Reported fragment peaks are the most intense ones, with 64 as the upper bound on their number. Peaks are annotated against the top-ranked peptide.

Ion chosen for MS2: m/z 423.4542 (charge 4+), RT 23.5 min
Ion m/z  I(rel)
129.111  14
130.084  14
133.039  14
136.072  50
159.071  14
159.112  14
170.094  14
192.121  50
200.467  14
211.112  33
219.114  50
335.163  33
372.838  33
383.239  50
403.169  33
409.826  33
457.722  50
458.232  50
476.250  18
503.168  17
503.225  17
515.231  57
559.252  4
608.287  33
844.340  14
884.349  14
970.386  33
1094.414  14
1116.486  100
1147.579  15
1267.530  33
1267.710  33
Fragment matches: y1-NH3 (130.08), y3 2+ (192.12), b2 (219.11), y9 3+ (372.84), y3 (383.24), y7 2+ (457.72), b5-H2O (458.23), b5 (476.25), y8 2+ (515.23), y10 2+ (608.29), y9 (1116.49)
Suggested sequence: AFLGSVSDYC[Carbamidomethyl]AHHVK
Assignment confidence: 90%
PTMs: carbamidomethylation on C10
Monoisotopic mass: 1689.7933 Da
Precursor mass error: -3.3 ppm
Matched intensity: 52%
Bond coverage: 6 of 14
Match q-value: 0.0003
Organism: Cicer arietinum
Measured neutral mass: 1689.788 Da

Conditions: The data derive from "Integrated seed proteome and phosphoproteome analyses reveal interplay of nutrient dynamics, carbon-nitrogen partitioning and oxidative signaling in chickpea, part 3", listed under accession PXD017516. The material is from Cicer arietinum. The sample: material: seed; extract: TiO2 phosphopeptide enrichment. Digestion: trypsin. Instrument used: TripleTOF 6600.